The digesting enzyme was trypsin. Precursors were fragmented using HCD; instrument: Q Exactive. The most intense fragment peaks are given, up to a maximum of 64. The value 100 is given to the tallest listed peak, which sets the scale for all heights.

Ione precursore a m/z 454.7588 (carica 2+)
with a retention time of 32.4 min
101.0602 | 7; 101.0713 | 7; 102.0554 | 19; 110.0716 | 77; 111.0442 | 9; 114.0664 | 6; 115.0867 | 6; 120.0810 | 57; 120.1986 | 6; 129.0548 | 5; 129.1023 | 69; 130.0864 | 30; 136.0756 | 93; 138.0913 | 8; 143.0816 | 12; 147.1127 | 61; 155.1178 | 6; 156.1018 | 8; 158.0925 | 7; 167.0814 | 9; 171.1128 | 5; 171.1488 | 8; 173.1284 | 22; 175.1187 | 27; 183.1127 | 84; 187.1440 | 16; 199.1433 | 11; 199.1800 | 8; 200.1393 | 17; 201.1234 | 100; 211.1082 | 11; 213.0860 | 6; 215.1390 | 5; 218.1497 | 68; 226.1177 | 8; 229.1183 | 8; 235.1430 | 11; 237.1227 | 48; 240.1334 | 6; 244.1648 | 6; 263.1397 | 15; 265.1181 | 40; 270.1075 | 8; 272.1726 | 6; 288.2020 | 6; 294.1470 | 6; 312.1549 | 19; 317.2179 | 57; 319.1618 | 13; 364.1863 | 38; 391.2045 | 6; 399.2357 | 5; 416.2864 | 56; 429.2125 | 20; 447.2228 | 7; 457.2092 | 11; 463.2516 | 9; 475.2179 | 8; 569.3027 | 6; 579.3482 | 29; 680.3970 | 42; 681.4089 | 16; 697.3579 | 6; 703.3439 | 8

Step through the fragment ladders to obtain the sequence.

The precursor at m/z 454.7588 with charge 2+ has a neutral mass of 907.503 Da.

The y series goes from the C-terminus, and its starting value is water plus a proton (19.018):
y1 147.1127: +128.0949 = K
y2 218.1497: +71.0370 = A
y3 317.2179: +99.0682 = V
y4 416.2864: +99.0685 = V
y5 579.3482: +163.0618 = Y
y6 680.3970: +101.0488 = T
What remains between the final y ion and the whole peptide (MH+)? 228.11 = a gap (could be D + L/I, or E + V, in either order)

Result: [228.11 Da]TYVVAK, incomplete where a mass is shown.

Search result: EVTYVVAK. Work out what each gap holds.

EV weighs 228.111, for the gap of 228.11.
Peptide mass: 907.501 Da (calculated).

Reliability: firm
Peak annotations:
| m/z | ion |
|---|---|
| 102.0554 | a1+ |
| 129.1023 | y1-H2O+ |
| 130.0864 | y1-NH3+ |
| 136.0756 | immonium Y |
| 147.1127 | y1+ |
| 171.1128 | internal VA |
| 171.1488 | internal VV-CO |
| 199.1433 | internal VV |
| 200.1393 | y2-H2O+ |
| 201.1234 | a2+ |
| 211.1082 | b2-H2O+ |
| 218.1497 | y2+ |
| 229.1183 | b2+ |
| 235.1430 | internal YV-CO |
| 237.1227 | internal TY-CO |
| 263.1397 | internal YV |
| 265.1181 | internal TY |
| 312.1549 | b3-H2O+ |
| 317.2179 | y3+ |
| 364.1863 | internal VTY |
| 416.2864 | y4+ |
| 463.2516 | internal VTYV |
| 475.2179 | b4-H2O+ |
| 579.3482 | y5+ |
| 680.3970 | y6+ |